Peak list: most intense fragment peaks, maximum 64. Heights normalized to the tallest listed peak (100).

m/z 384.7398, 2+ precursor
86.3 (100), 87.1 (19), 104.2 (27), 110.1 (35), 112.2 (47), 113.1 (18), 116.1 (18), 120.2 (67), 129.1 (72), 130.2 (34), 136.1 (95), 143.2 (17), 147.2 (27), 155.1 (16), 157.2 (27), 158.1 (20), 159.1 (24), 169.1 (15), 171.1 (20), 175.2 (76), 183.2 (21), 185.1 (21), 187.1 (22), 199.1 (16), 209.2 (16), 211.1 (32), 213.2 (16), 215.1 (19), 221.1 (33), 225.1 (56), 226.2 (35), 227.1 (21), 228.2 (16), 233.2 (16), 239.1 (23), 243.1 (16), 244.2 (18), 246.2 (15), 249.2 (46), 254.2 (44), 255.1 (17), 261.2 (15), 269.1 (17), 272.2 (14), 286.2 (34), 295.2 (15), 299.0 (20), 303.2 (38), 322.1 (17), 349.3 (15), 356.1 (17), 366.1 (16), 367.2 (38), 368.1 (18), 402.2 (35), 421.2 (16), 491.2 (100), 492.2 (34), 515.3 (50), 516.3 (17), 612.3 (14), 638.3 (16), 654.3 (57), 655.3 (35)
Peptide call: VGPLVAGR [leaning, 80%]
What each peak is: 86.3 -> Imm-L/I, 129.1 -> a2, 157.2 -> b2, 175.2 -> y1, 215.1 -> y2-NH3, 254.2 -> b3, 303.2 -> y3, 349.3 -> b4-H2O, 367.2 -> b4, 402.2 -> y4, 515.3 -> y5, 516.3 -> y5 13C, 612.3 -> y6

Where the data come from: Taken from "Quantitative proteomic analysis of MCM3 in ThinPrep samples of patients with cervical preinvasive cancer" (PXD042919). The sample was obtained from Homo sapiens. Recorded for this sample: material: cervical cytology cells (ThinPrep liquid-based sample); method: Orbitrap Fusion Lumos, DDA. Digested with trypsin. Expect fragment mass errors of up to 0.5 m/z.